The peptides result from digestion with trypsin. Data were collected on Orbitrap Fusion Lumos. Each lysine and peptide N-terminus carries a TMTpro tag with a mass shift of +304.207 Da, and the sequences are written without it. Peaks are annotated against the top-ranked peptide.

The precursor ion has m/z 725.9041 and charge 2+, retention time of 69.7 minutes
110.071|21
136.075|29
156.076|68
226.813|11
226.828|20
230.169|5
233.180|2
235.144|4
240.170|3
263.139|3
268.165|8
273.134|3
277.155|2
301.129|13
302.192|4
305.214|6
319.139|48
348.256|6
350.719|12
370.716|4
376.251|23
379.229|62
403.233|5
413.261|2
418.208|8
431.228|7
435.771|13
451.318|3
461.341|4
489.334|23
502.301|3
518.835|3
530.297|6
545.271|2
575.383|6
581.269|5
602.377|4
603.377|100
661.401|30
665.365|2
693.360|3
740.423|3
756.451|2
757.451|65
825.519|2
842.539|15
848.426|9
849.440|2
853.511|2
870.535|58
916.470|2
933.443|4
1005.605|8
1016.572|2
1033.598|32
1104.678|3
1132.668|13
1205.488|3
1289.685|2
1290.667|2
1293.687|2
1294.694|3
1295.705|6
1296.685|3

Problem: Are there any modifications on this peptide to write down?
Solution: Nope.

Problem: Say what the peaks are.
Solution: imm(H) (110.07) | imm(Y) (136.08) | y1 (156.08) | YV-28 internal (235.14) | YV internal (263.14) | PGL internal (268.17) | LY internal (277.16) | y2-18 (301.13) | cleaved tag (305.21) | y2 (319.14) | a1 (348.26) | b1 (376.25) | y3 (418.21) | PGLY internal (431.23) | a2 (461.34) | b2 (489.33) | PGLYV internal (530.30) | a3 (575.38) | y4 (581.27) | b3 (603.38) | PGLYVY internal (693.36) | b5-17 (740.42) | b5 (757.45) | a6 (842.54) | y7 (848.43) | b6-17 (853.51) | b6 (870.54) | a7 (1005.61) | b7-17 (1016.57) | b7 (1033.60) | a8 (1104.68) | b8 (1132.67)

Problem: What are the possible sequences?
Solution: ALNPGLYVYH (almost certain, 99%)